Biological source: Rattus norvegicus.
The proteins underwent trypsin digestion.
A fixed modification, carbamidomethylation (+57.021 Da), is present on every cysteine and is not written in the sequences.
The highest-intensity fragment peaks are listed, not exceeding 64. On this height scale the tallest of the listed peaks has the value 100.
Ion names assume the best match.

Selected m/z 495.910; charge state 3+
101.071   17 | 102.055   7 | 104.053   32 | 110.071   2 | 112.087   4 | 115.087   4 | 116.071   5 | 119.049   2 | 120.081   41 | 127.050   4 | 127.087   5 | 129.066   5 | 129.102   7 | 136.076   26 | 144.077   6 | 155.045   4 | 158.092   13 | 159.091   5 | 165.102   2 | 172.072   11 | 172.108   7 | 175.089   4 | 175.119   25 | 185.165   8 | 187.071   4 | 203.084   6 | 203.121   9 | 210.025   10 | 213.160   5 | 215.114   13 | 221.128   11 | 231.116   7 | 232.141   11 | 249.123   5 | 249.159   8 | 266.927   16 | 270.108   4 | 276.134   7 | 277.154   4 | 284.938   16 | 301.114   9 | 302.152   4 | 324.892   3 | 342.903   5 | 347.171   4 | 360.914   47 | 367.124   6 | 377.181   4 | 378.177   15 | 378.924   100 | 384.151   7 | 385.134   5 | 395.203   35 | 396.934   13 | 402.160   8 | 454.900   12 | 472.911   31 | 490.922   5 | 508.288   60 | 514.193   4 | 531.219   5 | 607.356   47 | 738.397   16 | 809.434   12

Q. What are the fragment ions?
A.
y1 175.119
y2 232.141
y3 395.203
y4 508.288
y5 607.356
y6 738.397
y7 809.434
b2 172.072
b3 301.114
b4 402.160
y1-NH3 158.092
y2-NH3 215.114
y3-NH3 378.177
b2-NH3 155.045
b4-H2O 384.151
b4-NH3 385.134
b5-H2O 531.219
a2 144.077
internal-AM-CO 175.089
internal-VL-CO 185.165
internal-GE 187.071
internal-AM 203.084
internal-MV-CO 203.121
internal-VL 213.160
internal-TF-CO 221.128
internal-MV 231.116
internal-TF 249.123
internal-LY-CO 249.159
internal-FQ 276.134
internal-LY 277.154
internal-AMV 302.152
internal-FQA 347.171
internal-TFQ 377.181
Q immonium 101.071
E immonium 102.055
M immonium 104.053
R-NH3 immonium 112.087
F immonium 120.081
Y immonium 136.076

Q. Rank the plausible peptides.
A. NGETFQAMVLYGR (99%)

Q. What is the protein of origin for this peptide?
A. Lipocalin/cytosolic fatty-acid binding domain-containing protein (Mup5, A0A8I6AJN1), residues 157 to 169 (shared; other genes: 3).

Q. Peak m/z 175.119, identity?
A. That's y1 at m/z 175.119, in other words the last residue (R), charge 1+.

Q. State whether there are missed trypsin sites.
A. It has none.

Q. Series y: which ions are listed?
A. y1, y2, y3, y4, y5, y6 and y7.